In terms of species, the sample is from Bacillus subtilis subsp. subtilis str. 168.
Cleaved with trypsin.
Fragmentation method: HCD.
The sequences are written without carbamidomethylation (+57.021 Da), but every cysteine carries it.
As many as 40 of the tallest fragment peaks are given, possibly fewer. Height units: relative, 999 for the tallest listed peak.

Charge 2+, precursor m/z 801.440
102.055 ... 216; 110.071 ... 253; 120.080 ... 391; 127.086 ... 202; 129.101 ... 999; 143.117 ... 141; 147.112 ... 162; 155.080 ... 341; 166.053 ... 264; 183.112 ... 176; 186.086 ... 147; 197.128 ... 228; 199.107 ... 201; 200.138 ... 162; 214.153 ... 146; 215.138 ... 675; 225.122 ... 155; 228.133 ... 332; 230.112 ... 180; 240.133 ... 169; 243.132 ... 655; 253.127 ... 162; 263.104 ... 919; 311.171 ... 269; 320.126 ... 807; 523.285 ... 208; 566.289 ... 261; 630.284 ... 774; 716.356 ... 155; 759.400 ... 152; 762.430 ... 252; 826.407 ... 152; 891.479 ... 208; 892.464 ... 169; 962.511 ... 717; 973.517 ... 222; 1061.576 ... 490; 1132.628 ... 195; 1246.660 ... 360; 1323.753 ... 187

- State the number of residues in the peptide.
  15 residues in total.

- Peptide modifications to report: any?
  No, none.

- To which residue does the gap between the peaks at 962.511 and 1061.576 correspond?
  The interval measures 99.065 and matches valine (V), residue mass 99.068.

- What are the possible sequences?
  ELINAVAEASELSKK
ID confidence: 0.99

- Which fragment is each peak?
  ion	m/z
y1	147.112
y7	762.430
y8	891.479
y9	962.511
y10	1061.576
y11	1132.628
y12	1246.660
b2	243.132
y1-H2O	129.101
b2-H2O	225.122
b5-H2O	523.285
a1	102.055
a2	215.138

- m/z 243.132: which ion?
  m/z: 243.132 | Ion: b2 | Description: the first 2 residues (EL), charge 1+

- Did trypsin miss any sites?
  1, located after K14.

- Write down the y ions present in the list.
  y1, y7, y8, y9, y10, y11 and y12.

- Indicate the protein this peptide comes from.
  DNA-binding protein HU 1 (hbs, P08821), residues 5 to 19.